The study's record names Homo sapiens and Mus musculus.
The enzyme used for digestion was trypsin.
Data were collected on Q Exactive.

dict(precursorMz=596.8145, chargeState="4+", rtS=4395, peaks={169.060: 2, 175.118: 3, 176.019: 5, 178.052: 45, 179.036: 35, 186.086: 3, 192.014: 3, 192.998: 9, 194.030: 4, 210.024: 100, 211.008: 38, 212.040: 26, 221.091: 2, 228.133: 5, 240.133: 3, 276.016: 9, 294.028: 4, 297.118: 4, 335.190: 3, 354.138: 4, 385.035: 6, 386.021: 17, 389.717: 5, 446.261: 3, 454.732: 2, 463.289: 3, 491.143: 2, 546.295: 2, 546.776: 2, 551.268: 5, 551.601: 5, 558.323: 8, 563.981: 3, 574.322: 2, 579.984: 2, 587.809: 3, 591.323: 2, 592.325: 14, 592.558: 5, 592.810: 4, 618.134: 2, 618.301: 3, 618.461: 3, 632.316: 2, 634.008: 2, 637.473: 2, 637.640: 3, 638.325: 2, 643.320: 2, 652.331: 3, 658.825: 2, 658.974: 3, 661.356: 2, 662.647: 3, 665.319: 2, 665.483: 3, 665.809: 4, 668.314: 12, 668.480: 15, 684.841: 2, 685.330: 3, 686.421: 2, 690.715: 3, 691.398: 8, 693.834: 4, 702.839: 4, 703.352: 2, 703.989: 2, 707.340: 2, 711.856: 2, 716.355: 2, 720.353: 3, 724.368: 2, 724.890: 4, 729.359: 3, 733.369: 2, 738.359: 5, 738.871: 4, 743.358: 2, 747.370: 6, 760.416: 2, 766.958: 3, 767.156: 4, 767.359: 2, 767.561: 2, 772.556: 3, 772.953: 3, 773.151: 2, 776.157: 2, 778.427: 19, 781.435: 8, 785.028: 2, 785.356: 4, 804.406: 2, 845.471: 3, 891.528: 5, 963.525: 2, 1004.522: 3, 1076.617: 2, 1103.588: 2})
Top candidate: EGQGLGKHEQGLSTALSVEKTSK
Reliability: 90%
Close rivals: none close
PTMs: none
Calculated mass: 2383.2343 Da
Precursor error: -2.3 ppm
Cleavages seen: 10 of 22
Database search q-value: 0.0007
Order taken from the database: E1-Q3, G4-L5, G6-E9, Q10-T14, T21-K23
Fragment assignments:
ion	m/z
b2-H2O	169.060
b3-H2O	297.118
y3	335.190
b4-H2O	354.138
y7^2	389.717
y8^2	446.261
y4	463.289
y5-H2O	574.322
y5	592.325
precursor-NH3^4	592.558
precursor-NH3^4 iso1	592.810
y18^3	634.008
b7-H2O	652.331
y20^3	690.715
y6	691.398
b14-H2O^2	702.839
b14-NH3^2	703.352
b14^2	711.856
y14^2	724.890
b15-H2O^2	738.359
b15-NH3^2	738.871
b15^2	747.370
y7-H2O	760.416
y7	778.427
y8	891.528